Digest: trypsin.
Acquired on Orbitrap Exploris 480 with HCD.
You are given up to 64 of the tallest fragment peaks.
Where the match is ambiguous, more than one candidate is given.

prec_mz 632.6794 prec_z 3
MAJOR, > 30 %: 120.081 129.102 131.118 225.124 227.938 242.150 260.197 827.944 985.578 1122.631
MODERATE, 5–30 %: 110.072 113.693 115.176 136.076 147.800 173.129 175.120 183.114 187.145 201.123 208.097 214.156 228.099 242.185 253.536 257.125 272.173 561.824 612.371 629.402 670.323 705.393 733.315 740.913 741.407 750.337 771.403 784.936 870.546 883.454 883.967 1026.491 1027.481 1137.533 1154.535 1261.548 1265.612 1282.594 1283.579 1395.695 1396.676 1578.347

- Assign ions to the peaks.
  260.20 is y2; 187.15 is y3++; 629.40 is y5; 870.55 is y7; 985.58 is y8; 1122.63 is y9; 561.82 is y9++; 705.39 is y12++; 740.91 is y13++; 827.94 is y15++; 242.15 is b2; 1026.49 is b10; 1395.70 is b13; 612.37 is y5-NH3; 883.45 is y16-NH3++; 225.12 is b2-NH3; 214.16 is a2; 110.07 is immonium H

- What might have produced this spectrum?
  LQSSASSIHDLQQQLKL
Probability correct: 99%
Also possible: none

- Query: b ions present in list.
  b2, b10 and b13.